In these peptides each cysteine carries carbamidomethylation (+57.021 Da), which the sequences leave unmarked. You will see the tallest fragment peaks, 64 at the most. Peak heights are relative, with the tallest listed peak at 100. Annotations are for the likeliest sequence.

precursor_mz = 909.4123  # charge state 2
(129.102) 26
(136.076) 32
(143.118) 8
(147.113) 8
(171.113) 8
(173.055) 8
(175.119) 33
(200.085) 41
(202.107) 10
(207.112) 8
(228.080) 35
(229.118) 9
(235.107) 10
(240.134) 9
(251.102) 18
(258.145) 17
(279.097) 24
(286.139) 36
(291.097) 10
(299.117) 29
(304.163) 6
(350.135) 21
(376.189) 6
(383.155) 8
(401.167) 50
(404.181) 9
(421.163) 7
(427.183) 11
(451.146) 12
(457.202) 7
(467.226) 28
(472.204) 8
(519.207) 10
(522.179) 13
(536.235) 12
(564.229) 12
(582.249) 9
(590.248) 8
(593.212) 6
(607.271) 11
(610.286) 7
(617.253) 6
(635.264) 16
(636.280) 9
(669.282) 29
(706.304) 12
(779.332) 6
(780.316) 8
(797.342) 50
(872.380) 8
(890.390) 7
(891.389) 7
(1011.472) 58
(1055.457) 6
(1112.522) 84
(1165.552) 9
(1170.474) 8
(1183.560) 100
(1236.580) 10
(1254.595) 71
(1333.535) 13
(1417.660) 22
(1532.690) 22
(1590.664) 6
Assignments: y10 = 1183.56; y9 = 1112.52; y11 = 1254.60; y8 = 1011.47; b4 = 401.17; y6 = 797.34; b3 = 286.14; y1 = 175.12; imm(Y) = 136.08; y5 = 669.28; y3 = 467.23; int DY = 279.10; y13 = 1532.69; y12 = 1417.66; int DYA = 350.14; int DY-CO = 251.10; a3 = 258.15; b6 = 635.26; b7 = 706.30; b5 = 564.23; a5 = 536.24; a6 = 607.27; b12 = 1236.58; int YA = 235.11; y10-H2O = 1165.55; int ID = 229.12; y4 = 582.25; b2 = 173.06; int YA-CO = 207.11; int GI-CO = 143.12; int GI = 171.11; y6-NH3 = 780.32; b4-H2O = 383.16; b9-H2O+i = 891.39; b9-H2O = 890.39; y2 = 304.16; y6-H2O = 779.33; b6-H2O = 617.25
Likeliest peptide: DGIDYAATTIQSN[Deamidated]YER
How sure: 99%
Modifications: deamidation on N13; Molecular formula: C77H116N20O31; Intensity explained: 73%; Bonds covered: 13 of 15; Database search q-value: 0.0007; Source protein: Manganese stabilising protein (PsbO, D8LG03); Position in protein: 176-191; Species: Ectocarpus siliculosus; Neutral mass: 1816.810 Da; Order not shown by the fragments: D1-G2, T9-I10

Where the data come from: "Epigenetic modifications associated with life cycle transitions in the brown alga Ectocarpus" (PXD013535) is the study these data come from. The sample was prepared from Ectocarpus siliculosus. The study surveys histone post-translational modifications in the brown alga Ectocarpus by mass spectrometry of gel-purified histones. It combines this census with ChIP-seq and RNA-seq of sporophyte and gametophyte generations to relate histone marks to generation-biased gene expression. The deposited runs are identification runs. Proteolysis was carried out with trypsin. Note that the data were acquired on Q Exactive HF-X with HCD fragmentation.